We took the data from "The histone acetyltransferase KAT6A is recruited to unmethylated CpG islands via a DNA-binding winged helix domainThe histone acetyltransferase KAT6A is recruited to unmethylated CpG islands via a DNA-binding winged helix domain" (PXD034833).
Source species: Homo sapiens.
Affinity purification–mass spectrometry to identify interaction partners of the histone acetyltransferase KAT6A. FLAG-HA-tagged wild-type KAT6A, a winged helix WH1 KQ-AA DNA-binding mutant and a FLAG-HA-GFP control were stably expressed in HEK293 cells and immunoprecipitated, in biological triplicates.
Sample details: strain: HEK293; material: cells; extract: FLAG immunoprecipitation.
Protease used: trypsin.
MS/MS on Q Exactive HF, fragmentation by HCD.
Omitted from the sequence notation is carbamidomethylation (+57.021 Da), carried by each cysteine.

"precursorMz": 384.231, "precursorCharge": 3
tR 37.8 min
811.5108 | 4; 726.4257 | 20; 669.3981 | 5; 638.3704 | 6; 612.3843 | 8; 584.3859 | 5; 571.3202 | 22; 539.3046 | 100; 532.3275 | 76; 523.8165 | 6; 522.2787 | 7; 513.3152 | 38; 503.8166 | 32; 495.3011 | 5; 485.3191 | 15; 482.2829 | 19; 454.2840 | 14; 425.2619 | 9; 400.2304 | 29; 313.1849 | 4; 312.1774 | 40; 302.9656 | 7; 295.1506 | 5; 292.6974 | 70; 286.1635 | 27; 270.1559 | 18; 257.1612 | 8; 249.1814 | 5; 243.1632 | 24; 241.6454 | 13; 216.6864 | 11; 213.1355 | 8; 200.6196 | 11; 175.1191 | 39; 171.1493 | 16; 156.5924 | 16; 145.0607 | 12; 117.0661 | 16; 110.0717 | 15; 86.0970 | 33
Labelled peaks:
86.0970: L/I immonium
110.0717: H immonium
117.0661: a2+
145.0607: b2+
156.5924: y2++
175.1191: y1+
200.6196: b4++
213.1355: y3++
241.6454: y4++
257.1612: b5++
270.1559: y5++
295.1506: y2-NH3+
312.1774: y2+
400.2304: b4+
425.2619: y3+
454.2840: y8++
482.2829: y4+
485.3191: a5+
495.3011: b5-H2O+
503.8166: y9++
513.3152: b5+
522.2787: y5-NH3+
523.8165: y10-NH3++
532.3275: y10++
539.3046: y5+
584.3859: a6+
612.3843: b6+
638.3704: y6+
669.3981: b7+
726.4257: b8+
Sequences that fit:
1. SGVRLVGGLHR [high, 99%]
Formula: C49H87N19O13
Theoretical neutral mass: 1149.6731 Da
Matched intensity: 77%
Cleavages seen: 10 of 10
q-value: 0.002
Precursor neutral mass: 1149.671 Da